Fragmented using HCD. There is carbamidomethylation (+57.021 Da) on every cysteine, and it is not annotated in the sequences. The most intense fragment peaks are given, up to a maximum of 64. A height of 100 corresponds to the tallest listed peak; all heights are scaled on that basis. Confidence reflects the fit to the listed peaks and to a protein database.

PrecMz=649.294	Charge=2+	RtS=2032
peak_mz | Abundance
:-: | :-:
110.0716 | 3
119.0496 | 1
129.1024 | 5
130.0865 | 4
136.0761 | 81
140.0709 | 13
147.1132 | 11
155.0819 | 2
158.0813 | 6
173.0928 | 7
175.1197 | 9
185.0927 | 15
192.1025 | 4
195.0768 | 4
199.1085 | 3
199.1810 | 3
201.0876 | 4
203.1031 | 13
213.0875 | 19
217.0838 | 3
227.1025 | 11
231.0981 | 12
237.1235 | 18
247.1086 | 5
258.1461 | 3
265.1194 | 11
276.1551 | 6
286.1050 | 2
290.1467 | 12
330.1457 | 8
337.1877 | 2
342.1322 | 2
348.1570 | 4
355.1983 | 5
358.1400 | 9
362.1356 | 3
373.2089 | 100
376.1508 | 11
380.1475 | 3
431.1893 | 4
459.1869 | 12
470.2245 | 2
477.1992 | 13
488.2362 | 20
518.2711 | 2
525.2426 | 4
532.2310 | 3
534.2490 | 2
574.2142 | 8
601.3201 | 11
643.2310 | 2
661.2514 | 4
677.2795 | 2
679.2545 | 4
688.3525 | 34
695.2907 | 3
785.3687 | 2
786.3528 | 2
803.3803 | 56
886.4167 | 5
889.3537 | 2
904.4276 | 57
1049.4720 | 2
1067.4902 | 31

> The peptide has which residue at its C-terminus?
K, lysine.

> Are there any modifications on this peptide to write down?
None.

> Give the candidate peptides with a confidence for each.
ETYTDSLDPEK
Chance of being right: 0.99

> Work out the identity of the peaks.
129.1024 = y(1)-H2O, 130.0865 = y(1)-NH3, 136.0761 = imm(Y), 147.1132 = y(1), 199.1085 = int(PE-CO), 203.1031 = a(2), 213.0875 = b(2)-H2O, 217.0838 = int(TD), 227.1025 = int(PE), 231.0981 = b(2), 237.1235 = int(TY-CO), 247.1086 = int(TY-H2O), 258.1461 = y(2)-H2O, 265.1194 = int(TY), 276.1551 = y(2), 342.1322 = int(DPE), 355.1983 = y(3)-H2O, 362.1356 = int(YTD-H2O), 373.2089 = y(3), 376.1508 = b(3)-H2O, 380.1475 = int(YTD), 470.2245 = y(4)-H2O, 477.1992 = b(4)-H2O, 488.2362 = y(4), 525.2426 = y(9)-H2O^2+, 534.2490 = y(9)^2+, 601.3201 = y(5), 679.2545 = b(6)-H2O, 688.3525 = y(6), 785.3687 = y(7)-H2O, 786.3528 = y(7)-NH3, 803.3803 = y(7), 886.4167 = y(8)-H2O, 904.4276 = y(8), 1049.4720 = y(9)-H2O, 1067.4902 = y(9)

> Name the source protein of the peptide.
Gametocyte-specific factor 1 (GTSF1, Q8WW33), residues 3 to 13.

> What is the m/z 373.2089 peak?
At m/z 373.2089 the ion is y(3), which denotes the last 3 residues (PEK), charge 1+.

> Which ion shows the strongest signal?
At m/z 373.2089 the ion is y(3), which denotes the last 3 residues (PEK), charge 1+.

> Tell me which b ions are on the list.
b2.